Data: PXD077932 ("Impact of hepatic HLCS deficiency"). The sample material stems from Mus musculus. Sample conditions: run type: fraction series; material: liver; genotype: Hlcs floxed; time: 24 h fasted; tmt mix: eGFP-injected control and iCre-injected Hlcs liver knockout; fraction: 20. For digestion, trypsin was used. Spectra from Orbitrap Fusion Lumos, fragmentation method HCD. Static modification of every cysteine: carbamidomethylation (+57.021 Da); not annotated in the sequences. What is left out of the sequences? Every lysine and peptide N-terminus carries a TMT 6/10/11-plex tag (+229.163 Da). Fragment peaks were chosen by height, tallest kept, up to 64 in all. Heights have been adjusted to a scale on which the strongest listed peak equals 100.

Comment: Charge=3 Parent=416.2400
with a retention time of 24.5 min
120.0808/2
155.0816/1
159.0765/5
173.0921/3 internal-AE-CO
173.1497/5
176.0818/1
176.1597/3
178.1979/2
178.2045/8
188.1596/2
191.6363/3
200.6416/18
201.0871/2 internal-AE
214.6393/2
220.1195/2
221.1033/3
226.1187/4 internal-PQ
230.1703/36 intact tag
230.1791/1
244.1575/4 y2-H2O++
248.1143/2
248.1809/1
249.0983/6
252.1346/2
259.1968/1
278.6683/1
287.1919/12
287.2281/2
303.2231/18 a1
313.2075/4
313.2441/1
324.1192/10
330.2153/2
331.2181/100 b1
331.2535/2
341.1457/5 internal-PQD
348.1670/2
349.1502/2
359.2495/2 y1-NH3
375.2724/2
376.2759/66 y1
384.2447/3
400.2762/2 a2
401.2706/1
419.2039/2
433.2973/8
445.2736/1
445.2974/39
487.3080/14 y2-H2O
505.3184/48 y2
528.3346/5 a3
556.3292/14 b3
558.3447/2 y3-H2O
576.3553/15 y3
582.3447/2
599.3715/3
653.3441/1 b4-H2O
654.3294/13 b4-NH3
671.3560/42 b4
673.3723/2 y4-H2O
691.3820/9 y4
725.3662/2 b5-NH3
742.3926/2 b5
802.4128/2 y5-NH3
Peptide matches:
  TPQDAEK	99%
Mass error: +0.9 ppm; Explained intensity: 71%; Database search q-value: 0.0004; Measured neutral mass: 1245.698 Da; Residues whose order the peaks leave open: P2-Q3